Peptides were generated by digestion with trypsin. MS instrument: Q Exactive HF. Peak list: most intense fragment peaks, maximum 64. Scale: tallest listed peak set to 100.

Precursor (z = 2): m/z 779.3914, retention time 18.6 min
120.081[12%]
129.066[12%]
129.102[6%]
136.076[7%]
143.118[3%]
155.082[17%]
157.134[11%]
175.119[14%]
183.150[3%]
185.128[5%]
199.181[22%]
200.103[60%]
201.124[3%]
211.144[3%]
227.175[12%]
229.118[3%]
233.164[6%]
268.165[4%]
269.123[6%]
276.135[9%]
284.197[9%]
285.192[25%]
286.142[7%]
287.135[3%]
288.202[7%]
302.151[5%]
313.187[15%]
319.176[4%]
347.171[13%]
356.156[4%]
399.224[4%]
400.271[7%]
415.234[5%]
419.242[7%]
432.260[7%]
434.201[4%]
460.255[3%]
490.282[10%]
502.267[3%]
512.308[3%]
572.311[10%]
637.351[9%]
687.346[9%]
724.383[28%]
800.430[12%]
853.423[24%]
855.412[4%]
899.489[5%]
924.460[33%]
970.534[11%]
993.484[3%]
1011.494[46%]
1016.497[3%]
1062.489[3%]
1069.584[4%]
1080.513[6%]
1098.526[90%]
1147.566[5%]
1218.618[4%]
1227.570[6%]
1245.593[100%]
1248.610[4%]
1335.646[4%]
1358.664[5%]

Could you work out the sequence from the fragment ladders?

In neutral form, the 2+ precursor at m/z 779.3914 has a mass of 1556.768 Da.

y series, C-terminal end first, starting from the mass of water plus a proton (19.018):
y1 175.119: +156.101 = R
y2 288.202: +113.083 = L/I
y3 419.242: +131.040 = M
y4 490.282: +71.040 = A
y5 637.351: +147.069 = F
y6 724.383: +87.032 = S
y7 853.423: +129.040 = E
y8 924.460: +71.037 = A
y9 1011.494: +87.034 = S
y10 1098.526: +87.032 = S
y11 1245.593: +147.067 = F
Intact peptide (MH+) less the final y ion: 312.18 = maybe R + R

b fragments, read from the N-terminus, starting with one proton (1.007):
b 129.066: +128.059 = a mass that would fit Q, or A + G
b 200.103: +71.037 = A
b 313.187: +113.084 = L/I
b 460.255: +147.068 = F

From these steps alone: [128.059]ALFSSAESFAMLR. L is written for L/I.

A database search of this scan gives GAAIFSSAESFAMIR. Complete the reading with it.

128.059 Da is GA, whose residues add up to 128.059.
Its calculated mass is 1556.766 Da, and the precursor gives 1556.768.

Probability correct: 99%
Annotation: 1245.593 = y11; 1098.526 = y10; 200.103 = b3; 1011.494 = y9; 924.460 = y8; 724.383 = y6; 285.192 = a4; 853.423 = y7; 313.187 = b4; 175.119 = y1; 120.081 = immonium F; 129.066 = b2; 157.134 = internal AI-CO; 490.282 = y4; 637.351 = y5; 687.346 = b8-H2O; 419.242 = y3; 288.202 = y2; 432.260 = a5; 1080.513 = y10-H2O; 185.128 = internal AI; 993.484 = y9-H2O; 460.255 = b5